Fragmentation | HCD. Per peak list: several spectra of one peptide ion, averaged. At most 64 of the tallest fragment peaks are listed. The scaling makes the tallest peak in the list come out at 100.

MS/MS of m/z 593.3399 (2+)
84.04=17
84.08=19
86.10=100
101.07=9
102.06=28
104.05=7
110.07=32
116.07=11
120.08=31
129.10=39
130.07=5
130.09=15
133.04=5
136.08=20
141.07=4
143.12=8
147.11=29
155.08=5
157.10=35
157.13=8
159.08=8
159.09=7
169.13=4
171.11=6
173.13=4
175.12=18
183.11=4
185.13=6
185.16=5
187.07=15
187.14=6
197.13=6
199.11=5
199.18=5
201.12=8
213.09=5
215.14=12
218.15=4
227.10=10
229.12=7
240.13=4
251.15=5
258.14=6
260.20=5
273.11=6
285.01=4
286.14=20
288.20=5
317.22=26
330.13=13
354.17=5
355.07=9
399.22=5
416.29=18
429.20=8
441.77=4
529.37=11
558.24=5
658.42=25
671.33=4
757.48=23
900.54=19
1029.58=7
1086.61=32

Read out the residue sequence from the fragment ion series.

Taking the precursor at m/z 593.3399 with its charge of 2+, we get a neutral mass of 1184.665 Da.

y ions read from the C-terminal end; the starting point is water plus a proton (19.018):
y1 147.11: +128.09 = K
y2 260.20: +113.09 = L/I
y3 317.22: +57.02 = G
y4 416.29: +99.07 = V
y5 529.37: +113.08 = L/I
y6 658.42: +129.05 = E
y7 757.48: +99.06 = V
y8 900.54: +143.06 = E(+14.02)
y9 1029.58: +129.04 = E
y10 1086.61: +57.03 = G
Last y ion to whole peptide (MH+): 99.06 = V

b ladder, starting at 1.007 for a proton, read from the N-terminus:
b ion 157.10: +156.09 = possibly R, or G + V
b ion 286.14: +129.04 = E
b ion 429.20: +143.06 = E(+14.02)

The matched peptide reads VGEE[Methyl]VEIVGIK and has a calculated mass of 1184.665 Da. Note that the steps do not separate L from I.

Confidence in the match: firm, 98%
Peak annotations:
84.04	E-H2O immonium
84.08	K-NH3 immonium
86.10	L/I immonium
102.06	E immonium
129.10	a2
130.09	y1-NH3
143.12	internal-GI-CO
147.11	y1
157.10	b2
159.08	internal-GE-CO
171.11	internal-GI
187.07	internal-GE
201.12	internal-VE-CO
229.12	internal-VE
258.14	a3
260.20	y2
273.11	internal-EE[Methyl]
286.14	b3
317.22	y3
330.13	internal-GEE[Methyl]
399.22	internal-EIVG
416.29	y4
429.20	b4
441.77	y8-H2O(2+)
529.37	y5
658.42	y6
757.48	y7
900.54	y8
1029.58	y9
1086.61	y10